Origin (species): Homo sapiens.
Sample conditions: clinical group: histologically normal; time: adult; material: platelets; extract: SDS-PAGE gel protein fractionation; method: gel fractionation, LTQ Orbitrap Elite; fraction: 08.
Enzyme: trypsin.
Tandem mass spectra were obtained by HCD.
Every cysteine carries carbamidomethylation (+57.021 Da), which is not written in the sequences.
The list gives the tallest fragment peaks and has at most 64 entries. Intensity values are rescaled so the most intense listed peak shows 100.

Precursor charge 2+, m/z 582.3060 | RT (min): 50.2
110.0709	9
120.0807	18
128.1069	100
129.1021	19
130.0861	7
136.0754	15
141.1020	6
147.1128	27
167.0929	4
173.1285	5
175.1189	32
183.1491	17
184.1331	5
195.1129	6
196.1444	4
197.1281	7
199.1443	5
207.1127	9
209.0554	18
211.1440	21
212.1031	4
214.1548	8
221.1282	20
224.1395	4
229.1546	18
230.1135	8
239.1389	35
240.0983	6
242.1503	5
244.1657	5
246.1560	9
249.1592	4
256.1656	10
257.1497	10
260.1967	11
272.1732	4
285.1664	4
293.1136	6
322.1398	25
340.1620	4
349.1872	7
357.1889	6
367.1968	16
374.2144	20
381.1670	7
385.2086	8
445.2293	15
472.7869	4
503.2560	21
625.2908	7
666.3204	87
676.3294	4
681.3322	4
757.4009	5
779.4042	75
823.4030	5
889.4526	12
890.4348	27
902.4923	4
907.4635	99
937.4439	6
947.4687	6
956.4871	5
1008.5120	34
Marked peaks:
ion	m/z
y1 +R	175.1189
y2 +A	246.1560
y3 +Q	374.2144
y4 +E	503.2560
y5 +Y	666.3204
y6 +L	779.4042
y7 +Q	907.4635
y8 +T	1008.5120
b2 +(+42.01)-LT	257.1497
b3 +Q	385.2086
y3-17	357.1889
y7-18	889.4526
y7-17	890.4348
y7-18(2+)	445.2293
b2-18	239.1389
b3-18	367.1968
a1	128.1069
a2	229.1546
TQ-18 internal	212.1031
QL-28 internal	214.1548
TQ internal	230.1135
QL internal	242.1503
YE internal	293.1136
immonium Y	136.0754
Top candidate: (+42.01)-LTQLYEQAR
P(correct): 0.99
Other possibilities: none close
Calculated monoisotopic mass: 1162.5982 Da
Precursor mass error: -0.7 ppm
Share of listed intensity explained: 66%
Bonds covered: 8 of 8
Protein match: Fermitin family homolog 3 (FERMT3, Q86UX7)
Neutral mass: 1162.597 Da
Order not fixed by the main ion series: none